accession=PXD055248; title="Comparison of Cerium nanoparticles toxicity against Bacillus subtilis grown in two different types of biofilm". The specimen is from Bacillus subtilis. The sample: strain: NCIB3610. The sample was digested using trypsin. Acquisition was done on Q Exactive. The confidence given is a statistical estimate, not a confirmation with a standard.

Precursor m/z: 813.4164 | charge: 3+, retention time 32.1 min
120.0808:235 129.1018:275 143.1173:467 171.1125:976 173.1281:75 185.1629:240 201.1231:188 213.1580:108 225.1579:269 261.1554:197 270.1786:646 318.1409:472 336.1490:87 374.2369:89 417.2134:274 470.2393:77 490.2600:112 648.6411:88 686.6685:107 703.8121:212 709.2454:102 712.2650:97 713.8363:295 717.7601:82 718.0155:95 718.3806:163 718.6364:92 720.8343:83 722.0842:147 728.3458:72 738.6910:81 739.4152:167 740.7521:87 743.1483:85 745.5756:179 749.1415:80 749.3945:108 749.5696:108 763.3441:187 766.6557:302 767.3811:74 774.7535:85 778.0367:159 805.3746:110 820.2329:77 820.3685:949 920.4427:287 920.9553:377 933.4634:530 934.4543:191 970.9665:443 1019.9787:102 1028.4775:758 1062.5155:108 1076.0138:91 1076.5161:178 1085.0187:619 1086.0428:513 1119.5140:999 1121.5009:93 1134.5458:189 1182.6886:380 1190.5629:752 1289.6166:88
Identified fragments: y3 261.16, y4 374.24, y11 1182.69, y17 2+ 920.44, y18 2+ 970.97, y19 2+ 1028.48, y20 2+ 1085.02, y21 2+ 1134.55, b2 171.11, b3 270.18, b11 1119.51, y1-H2O 129.10, y19-NH3 2+ 1019.98, y20-H2O 2+ 1076.01, y20-NH3 2+ 1076.52, a2 143.12, internal VL-CO 185.16, internal VL 213.16
Best candidate: VAVLDTGC(+57.02)DTSHPDLKNQIIGGK [strong]
Mods: carbamidomethylation on C8
Formula: C103H172N30O36S
Mass error: +0.1 ppm
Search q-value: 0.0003
Protein match: Major intracellular serine protease (isp, P11018)
Protein positions: 46-68
Taxon: Bacillus subtilis
Residues the ladder does not order: V1-A2, G7-S11, P13-I19, G21-K23